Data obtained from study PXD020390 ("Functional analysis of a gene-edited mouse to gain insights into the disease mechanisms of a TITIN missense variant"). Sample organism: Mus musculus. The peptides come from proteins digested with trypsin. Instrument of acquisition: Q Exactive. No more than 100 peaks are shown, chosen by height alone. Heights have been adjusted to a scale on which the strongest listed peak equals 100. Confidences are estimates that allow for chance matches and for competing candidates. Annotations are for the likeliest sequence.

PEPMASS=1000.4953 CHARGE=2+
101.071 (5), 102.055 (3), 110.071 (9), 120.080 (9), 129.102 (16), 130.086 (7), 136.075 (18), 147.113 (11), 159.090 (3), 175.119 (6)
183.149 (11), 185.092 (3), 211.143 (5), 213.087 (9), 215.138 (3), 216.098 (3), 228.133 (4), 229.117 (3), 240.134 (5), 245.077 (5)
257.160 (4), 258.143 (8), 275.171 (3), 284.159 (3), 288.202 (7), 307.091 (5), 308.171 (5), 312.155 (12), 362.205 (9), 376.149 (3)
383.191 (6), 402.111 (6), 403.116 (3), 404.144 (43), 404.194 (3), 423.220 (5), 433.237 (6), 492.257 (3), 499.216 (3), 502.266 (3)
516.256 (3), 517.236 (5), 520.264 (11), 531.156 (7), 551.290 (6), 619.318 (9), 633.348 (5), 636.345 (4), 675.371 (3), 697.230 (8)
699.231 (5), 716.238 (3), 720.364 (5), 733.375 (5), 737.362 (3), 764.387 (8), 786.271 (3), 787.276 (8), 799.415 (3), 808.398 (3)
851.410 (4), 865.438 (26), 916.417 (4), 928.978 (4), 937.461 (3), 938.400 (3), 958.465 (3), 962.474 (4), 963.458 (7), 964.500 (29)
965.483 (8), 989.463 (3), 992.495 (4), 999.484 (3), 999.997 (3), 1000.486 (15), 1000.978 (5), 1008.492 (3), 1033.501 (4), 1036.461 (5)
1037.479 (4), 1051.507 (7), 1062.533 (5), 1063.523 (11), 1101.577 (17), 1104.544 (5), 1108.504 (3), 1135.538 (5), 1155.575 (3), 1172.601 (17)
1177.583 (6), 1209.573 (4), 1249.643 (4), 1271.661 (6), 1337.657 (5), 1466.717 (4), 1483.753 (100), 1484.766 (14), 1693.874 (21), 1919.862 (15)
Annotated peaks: 147.11 (y1) | 275.17 (y2) | 362.21 (y3) | 433.24 (y4) | 520.26 (y5) | 633.35 (y6) | 764.39 (y7) | 865.44 (y8) | 964.50 (y9) | 1101.58 (y10) | 551.29 (y10^2) | 1172.60 (y11) | 1271.66 (y12) | 636.35 (y12^2) | 1483.75 (y14) | 1693.87 (y16) | 928.98 (y17^2) | 307.09 (b2) | 404.14 (b3) | 517.24 (b4) | 1036.46 (b9) | 1135.54 (b10) | 129.10 (y1-H2O) | 130.09 (y1-NH3) | 257.16 (y2-H2O) | 258.14 (y2-NH3) | 502.27 (y5-H2O) | 1155.58 (y11-NH3) | 1466.72 (y14-NH3) | 733.38 (y14-H2O^2) | 499.22 (b4-H2O) | 376.15 (a3) | 1000.49 (prec^2) | 183.15 (internal PL-CO) | 185.09 (internal PD-CO) | 211.14 (internal PL) | 213.09 (internal PD) | 216.10 (internal SQ) | 308.17 (internal VAH) | 312.16 (internal PDV) | 383.19 (internal PDVA) | 423.22 (internal PLPD) | 619.32 (internal PDVAHV) | 101.07 (Q immonium) | 110.07 (H immonium) | 136.08 (Y immonium) | 1484.77 (y14 iso1)
Best candidate: [+27.9949]-DYPLPDVAHVTMLSASQK, very likely, 90%
PTMs: formylation on the N-terminus | Elemental formula: C88H138N22O29S | Theoretical neutral mass: 1998.9721 Da | Precursor mass error: +2.0 ppm | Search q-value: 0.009 | Observed mass: 1998.976 Da | Residues whose order the peaks leave open: P5-D6